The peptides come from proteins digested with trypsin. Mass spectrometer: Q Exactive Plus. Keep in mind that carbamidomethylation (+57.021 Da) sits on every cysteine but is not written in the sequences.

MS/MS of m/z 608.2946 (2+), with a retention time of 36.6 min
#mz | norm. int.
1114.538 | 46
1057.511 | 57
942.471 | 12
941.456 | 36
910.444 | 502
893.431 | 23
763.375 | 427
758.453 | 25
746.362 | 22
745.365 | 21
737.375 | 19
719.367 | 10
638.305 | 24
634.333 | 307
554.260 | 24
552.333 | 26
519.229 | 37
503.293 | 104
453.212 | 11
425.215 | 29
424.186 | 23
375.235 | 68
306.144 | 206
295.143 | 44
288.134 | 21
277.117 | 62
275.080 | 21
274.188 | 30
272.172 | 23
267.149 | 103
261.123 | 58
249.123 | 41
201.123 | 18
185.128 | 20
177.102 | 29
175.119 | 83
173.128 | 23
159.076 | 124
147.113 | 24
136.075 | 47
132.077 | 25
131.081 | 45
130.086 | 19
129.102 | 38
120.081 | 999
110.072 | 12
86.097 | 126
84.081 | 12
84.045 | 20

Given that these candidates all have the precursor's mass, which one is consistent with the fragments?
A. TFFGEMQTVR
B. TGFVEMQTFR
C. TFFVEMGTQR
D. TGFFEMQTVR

D, namely TGFFEMQTVR. Per candidate, the matched b and y ions number 9 for A, 6 for B, 3 for C and 12 for D.

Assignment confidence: high, 99%
Identified fragments:
y1: 175.119
y2: 274.188
y3: 375.235
y4: 503.293
y5: 634.333
y6: 763.375
y7: 910.444
y8: 1057.511
y9: 1114.538
b2: 159.076
b3: 306.144
b4: 453.212
y6-H2O: 745.365
b3-H2O: 288.134
a2: 131.081
a4: 425.215
int TV-CO: 173.128
int TV: 201.123
int FE-CO: 249.123
int FF-CO: 267.149
int FE: 277.117
int FF: 295.143
int FFE: 424.186
immonium E-H2O: 84.045
immonium F: 120.081